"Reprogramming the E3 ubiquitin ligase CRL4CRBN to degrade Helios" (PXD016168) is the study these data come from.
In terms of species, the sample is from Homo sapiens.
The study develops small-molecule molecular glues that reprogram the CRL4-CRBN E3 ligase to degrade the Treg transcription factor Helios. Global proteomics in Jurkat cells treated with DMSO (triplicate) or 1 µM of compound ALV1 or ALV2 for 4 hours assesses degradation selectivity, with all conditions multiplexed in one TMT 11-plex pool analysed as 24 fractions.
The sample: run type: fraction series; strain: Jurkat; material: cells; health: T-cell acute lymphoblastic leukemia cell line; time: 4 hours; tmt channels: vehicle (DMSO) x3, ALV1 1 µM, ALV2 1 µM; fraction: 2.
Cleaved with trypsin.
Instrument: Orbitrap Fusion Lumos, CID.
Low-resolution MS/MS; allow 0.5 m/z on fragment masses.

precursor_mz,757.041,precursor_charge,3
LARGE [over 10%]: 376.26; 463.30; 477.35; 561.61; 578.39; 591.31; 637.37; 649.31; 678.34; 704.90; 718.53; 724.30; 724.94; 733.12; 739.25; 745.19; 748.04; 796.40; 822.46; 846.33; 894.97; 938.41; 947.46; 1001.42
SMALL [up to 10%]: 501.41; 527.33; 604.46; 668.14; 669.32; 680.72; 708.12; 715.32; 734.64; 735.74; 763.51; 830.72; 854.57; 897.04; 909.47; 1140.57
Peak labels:
y1 +K[TMT6plex]: 376.26
y2 +S: 463.30
y3 +Q: 591.31
y4 +S: 678.34
y6 +GS: 822.46
y7 +S: 909.47
y9^2 +GS: 527.33
b4: 604.46
b7 +M[Oxidation]YS: 1001.42
b7^2: 501.41
b10^2 +SQG: 637.37
b11^2 +S: 680.72
b12^2 +S: 724.30
b14^2 +GS: 796.40
b17^2 +SQS: 947.46
y12-18^2: 669.32
b12-18^2: 715.32
b16-18^2: 894.97
b17-18^2: 938.41
Interpretation: [TMT6plex]-LSSSM[Oxidation]YSSQGSSGSSQSK[TMT6plex]
How sure: 99%
Modified residues: a TMT 6/10/11-plex tag on the N-terminus, oxidation on M5 and a TMT 6/10/11-plex tag on K18
Theoretical neutral mass: 2268.0946 Da
Explained intensity: 39%
Bonds covered: 10 of 17
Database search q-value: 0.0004
Protein: Mediator of RNA polymerase II transcription subunit 1 (MED1, Q15648)
Precursor neutral mass: 2268.101 Da
Order not shown by the fragments: L1-S4, M5-S7, S8-Q9, G13-S14